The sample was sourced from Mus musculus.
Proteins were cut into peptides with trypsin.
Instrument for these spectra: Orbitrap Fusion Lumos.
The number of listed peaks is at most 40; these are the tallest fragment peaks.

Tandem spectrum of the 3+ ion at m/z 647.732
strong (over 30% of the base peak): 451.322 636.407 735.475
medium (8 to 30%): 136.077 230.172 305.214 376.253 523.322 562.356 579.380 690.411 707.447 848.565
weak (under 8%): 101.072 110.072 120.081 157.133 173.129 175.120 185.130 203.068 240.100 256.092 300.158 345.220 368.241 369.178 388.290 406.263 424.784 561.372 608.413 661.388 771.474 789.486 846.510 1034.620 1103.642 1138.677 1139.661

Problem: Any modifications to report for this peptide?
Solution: Yes, record a TMTpro tag on the N-terminus and a TMTpro tag on K12.

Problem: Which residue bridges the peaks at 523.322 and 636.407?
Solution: The distance between the peaks is 113.085, which fits the residue mass of leucine or isoleucine (L/I), 113.084.

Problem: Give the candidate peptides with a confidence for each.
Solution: (+304.21)-AFLVIADSLQQK(+304.21)
Assignment confidence: 99%

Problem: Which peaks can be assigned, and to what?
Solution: 101.072 is Imm-Q, 120.081 is Imm-F, 157.133 is int IA-CO, 185.130 is int IA, 203.068 is int DS, 300.158 is int IAD, 305.214 is whole tag, 376.253 is b(1), 451.322 is y(1), 523.322 is b(2), 561.372 is y(2)-H2O, 562.356 is y(2)-NH3, 579.380 is y(2), 608.413 is a(3), 636.407 is b(3), 690.411 is y(3)-NH3, 707.447 is y(3), 735.475 is b(4), 848.565 is b(5), 1034.620 is b(7), 1103.642 is b(8)-H2O

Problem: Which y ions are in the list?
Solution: y1, y2 and y3.

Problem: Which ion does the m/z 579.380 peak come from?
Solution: m/z 579.380 corresponds to y(2), i.e. the last 2 residues (QK), charge 1+.

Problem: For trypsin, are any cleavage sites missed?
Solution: No missed cleavages.

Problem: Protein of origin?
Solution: Protein furry homolog (Fry, E9Q8I9), residues 501 to 512.